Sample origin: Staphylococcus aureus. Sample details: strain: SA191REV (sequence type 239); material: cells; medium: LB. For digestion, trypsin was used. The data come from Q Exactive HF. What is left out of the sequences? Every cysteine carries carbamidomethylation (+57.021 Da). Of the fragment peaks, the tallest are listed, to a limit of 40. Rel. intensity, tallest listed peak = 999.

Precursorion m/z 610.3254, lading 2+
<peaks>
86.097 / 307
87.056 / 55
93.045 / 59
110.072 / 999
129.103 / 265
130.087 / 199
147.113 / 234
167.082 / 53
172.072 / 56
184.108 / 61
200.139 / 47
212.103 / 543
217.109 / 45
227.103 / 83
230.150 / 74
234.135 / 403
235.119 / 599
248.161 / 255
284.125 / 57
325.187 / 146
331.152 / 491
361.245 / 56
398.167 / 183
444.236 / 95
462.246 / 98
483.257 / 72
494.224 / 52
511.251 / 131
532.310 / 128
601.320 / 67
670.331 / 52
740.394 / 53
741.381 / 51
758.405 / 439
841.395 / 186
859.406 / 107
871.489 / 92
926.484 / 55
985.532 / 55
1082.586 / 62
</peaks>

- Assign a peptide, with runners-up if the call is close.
  HPNLPEGNLTK [high, 99%]

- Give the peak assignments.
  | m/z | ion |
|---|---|
| 147.113 | y1 |
| 248.161 | y2 |
| 361.245 | y3 |
| 532.310 | y5 |
| 758.405 | y7 |
| 871.489 | y8 |
| 985.532 | y9 |
| 1082.586 | y10 |
| 235.119 | b2 |
| 462.246 | b4 |
| 859.406 | b8 |
| 129.103 | y1-H2O |
| 130.087 | y1-NH3 |
| 230.150 | y2-H2O |
| 740.394 | y7-H2O |
| 741.381 | y7-NH3 |
| 217.109 | b2-H2O |
| 331.152 | b3-H2O |
| 444.236 | b4-H2O |
| 670.331 | b6-H2O |
| 841.395 | b8-H2O |
| 601.320 | precursor-H2O^2 |
| 172.072 | internal GN |
| 184.108 | internal PN-CO |
| 212.103 | internal PN |
| 227.103 | internal PE |
| 284.125 | internal PEG |
| 325.187 | internal PNL |
| 398.167 | internal PEGN |
| 511.251 | internal PEGNL |
| 86.097 | imm(L/I) |
| 87.056 | imm(N) |
| 110.072 | imm(H) |

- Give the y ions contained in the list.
  y1, y2, y3, y5, y7, y8, y9 and y10.